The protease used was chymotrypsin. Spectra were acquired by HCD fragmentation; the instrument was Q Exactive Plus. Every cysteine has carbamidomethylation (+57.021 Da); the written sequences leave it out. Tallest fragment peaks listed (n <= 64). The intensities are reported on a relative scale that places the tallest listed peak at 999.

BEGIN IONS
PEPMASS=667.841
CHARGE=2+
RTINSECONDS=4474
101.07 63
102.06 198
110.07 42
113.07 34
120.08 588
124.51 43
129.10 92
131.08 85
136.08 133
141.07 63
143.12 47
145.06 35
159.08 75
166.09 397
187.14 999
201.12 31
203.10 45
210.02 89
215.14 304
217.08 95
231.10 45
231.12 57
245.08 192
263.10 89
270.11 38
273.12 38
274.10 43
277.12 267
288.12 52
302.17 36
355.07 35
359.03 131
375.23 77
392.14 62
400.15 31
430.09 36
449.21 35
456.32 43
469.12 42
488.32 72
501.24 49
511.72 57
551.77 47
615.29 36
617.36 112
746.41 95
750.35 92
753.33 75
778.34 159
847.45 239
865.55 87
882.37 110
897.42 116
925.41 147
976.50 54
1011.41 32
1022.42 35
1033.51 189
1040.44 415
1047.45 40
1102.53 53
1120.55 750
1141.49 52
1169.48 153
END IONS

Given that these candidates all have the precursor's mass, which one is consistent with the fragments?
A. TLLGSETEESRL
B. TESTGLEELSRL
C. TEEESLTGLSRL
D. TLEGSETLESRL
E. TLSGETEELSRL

The answer is E. Matched fragment ions of the b and y series: 3 for A, 5 for B, 3 for C, 5 for D and 10 for E.

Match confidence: very high
Peak labels: y(3) at 375.23; y(4) at 488.32; y(5) at 617.36; y(6) at 746.41; y(7) at 847.45; y(8) at 976.50; y(9) at 1033.51; y(10) at 1120.55; b(2) at 215.14; b(3) at 302.17; y(10)-H2O at 1102.53; y(10)-H2O++ at 551.77; a(2) at 187.14; int. SGE at 274.10; imm. E at 102.06
Likely also present: GTEGRGGYFDEF/2 at m/z 667.78, with b(2) at 159.08; y(1) at 166.09; b(3) at 288.12; b(5) at 501.24; b(8) at 778.34; b(9) at 925.41; b(10) at 1040.44; y(9) at 1047.45; b(11) at 1169.48